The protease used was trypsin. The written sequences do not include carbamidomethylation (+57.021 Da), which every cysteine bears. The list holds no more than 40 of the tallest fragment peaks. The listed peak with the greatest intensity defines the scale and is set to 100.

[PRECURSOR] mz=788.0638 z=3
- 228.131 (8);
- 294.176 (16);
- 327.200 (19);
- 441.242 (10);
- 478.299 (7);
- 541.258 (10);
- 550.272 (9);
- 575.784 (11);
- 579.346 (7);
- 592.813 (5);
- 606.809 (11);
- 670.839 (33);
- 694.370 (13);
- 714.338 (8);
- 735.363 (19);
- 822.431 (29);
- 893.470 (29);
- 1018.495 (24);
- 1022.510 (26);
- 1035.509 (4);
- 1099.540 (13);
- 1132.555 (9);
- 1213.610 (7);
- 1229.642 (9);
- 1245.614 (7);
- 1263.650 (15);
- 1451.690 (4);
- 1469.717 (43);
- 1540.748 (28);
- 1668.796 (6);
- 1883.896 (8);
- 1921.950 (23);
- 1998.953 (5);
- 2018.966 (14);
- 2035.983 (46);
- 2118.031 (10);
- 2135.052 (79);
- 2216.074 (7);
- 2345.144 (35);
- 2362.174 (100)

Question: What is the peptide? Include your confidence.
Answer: NIVNGADKESALQEAQDTLAFK
Assignment confidence: very strong, 99%

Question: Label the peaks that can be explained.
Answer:
m/z 2362.17: p
m/z 2135.05: y20
m/z 2035.98: y19
m/z 1469.72: b14
m/z 670.84: b13(2+)
m/z 893.47: y8
m/z 822.43: y7
m/z 1540.75: b15
m/z 1022.51: y9
m/z 1018.50: y19(2+)
m/z 1921.95: y18
m/z 327.20: b3
m/z 735.36: b14(2+)
m/z 294.18: y2
m/z 1263.65: y11
m/z 2018.97: y19-17
m/z 694.37: y6
m/z 1099.54: b11
m/z 575.78: y10(2+)
m/z 606.81: b12(2+)
m/z 2118.03: y20-17
m/z 541.26: b11-18(2+)
m/z 441.24: b4
m/z 550.27: b11(2+)
m/z 1132.56: y10-18
m/z 228.13: b2
m/z 579.35: y5
m/z 478.30: y4
m/z 2216.07: b21
m/z 1668.80: b16
m/z 1451.69: b14-18

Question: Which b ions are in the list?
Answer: b2, b3, b4, b11, b12, b13, b14, b15, b16 and b21.